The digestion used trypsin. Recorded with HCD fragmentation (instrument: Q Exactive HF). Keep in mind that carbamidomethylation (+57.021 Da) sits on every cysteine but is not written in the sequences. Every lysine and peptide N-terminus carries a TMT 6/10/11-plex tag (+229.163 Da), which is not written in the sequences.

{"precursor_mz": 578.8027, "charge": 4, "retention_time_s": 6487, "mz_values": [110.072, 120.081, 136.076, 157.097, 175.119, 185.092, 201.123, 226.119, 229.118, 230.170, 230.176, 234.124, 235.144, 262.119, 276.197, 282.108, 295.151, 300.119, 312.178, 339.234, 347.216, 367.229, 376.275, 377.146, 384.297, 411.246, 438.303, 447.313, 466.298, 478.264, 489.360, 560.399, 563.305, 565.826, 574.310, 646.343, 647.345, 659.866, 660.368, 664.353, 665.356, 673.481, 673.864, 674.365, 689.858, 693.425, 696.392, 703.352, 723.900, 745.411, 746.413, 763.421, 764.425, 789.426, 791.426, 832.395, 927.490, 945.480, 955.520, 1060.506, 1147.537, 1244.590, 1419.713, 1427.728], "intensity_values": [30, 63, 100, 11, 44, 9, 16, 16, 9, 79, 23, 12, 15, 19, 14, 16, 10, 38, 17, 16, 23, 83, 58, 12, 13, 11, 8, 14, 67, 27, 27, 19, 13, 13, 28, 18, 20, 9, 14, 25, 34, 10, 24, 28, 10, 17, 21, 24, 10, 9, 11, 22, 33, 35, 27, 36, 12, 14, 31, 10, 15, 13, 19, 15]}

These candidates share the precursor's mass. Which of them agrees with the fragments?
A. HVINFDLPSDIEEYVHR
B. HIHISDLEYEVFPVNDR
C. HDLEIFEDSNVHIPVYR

It is A, HVINFDLPSDIEEYVHR.

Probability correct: 99%
Ions assigned: 110.07 imm. H, 120.08 imm. F, 136.08 imm. Y, 157.10 internal PS-CO, 175.12 y1, 185.09 internal PS, 201.12 internal DL-CO, 229.12 internal DL, 230.17 cleaved tag, 234.12 internal NF-CO, 262.12 internal NF, 282.11 internal PSD-H2O, 295.15 y2-NH3, 300.12 internal PSD, 312.18 y2, 339.23 a1, 347.22 b4²⁺, 367.23 b1, 377.15 internal NFD, 411.25 y3, 438.30 a2, 466.30 b2, 478.26 b6²⁺, 574.31 y4, 693.43 b4, 703.35 y5, 832.40 y6, 945.48 y7, 955.52 b6, 1060.51 y8, 1147.54 y9, 1244.59 y10